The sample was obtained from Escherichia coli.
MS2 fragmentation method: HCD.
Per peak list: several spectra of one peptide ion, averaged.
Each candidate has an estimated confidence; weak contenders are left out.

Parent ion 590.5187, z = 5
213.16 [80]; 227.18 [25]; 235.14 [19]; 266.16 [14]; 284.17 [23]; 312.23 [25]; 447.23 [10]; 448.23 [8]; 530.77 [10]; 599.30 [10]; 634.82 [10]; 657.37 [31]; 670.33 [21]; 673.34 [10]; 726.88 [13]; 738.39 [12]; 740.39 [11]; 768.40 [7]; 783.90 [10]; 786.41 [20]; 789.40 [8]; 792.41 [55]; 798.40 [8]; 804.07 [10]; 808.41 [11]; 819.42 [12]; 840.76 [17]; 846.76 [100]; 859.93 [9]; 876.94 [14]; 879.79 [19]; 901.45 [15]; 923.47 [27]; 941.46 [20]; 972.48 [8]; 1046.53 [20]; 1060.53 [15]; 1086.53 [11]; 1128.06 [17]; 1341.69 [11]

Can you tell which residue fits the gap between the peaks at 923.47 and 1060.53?
Subtraction gives 137.06, which matches the residue mass of histidine (H) (137.06).

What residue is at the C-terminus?
Lysine (K)

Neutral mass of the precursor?
(m/z − 1.00728) × 5 = 2947.557 Da.

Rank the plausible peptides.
{"LVVVYGARPQIDANLAAHHHEPLYHK": "99%"}

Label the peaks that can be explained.
mz,ion
213.16,b2
266.16,y2-H2O
284.17,y2
312.23,b3
447.23,y3
448.23,internal YGAR
530.77,y8^2
599.30,y9^2
634.82,y10^2
657.37,y5
670.33,y11^2
726.88,y12^2
768.40,y6-H2O
783.90,y13^2
786.41,y6
792.41,y21^3
819.42,y14^2
846.76,y22^3
876.94,y15^2
879.79,y23^3
923.47,y7
1060.53,y8

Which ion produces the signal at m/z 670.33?
The peak at m/z 670.33 is assigned to y11^2, which represents the last 11 residues (AAHHHEPLYHK), charge 2+.